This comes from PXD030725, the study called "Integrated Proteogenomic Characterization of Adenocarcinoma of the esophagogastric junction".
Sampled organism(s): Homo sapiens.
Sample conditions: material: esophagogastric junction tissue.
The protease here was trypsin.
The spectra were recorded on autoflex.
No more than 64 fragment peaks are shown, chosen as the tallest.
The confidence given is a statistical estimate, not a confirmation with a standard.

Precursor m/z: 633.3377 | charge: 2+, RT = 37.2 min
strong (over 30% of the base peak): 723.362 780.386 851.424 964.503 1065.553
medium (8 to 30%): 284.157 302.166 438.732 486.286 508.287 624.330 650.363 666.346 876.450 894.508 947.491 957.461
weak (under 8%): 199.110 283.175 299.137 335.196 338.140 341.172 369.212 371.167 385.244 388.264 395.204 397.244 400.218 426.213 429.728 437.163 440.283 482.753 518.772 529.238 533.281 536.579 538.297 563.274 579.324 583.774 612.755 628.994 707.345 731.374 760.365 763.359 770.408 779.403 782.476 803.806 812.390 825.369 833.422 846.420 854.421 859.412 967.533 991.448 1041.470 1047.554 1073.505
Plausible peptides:
  TVTLAGGPSFTSK: 99%
Modified residues: none; Precursor error: -4.3 ppm; Matched intensity: 64%; Cleavages seen: 7 of 12; Order taken from the database: T1-V2, P8-F10, T11-K13
Identified fragments: b3-H2O 284.157, b3 302.166, y3 335.196, int. VTLA 385.244, b4-H2O 397.244, y9++ 426.213, y10++ 482.753, b5 486.286, y11++ 533.281, p-H2O++ 624.330, y6 666.346, y7 723.362, y8-NH3 763.359, y8 780.386, y9-H2O 833.422, y9 851.424, y10-NH3 947.491, y10 964.503, y11-H2O 1047.554, y11 1065.553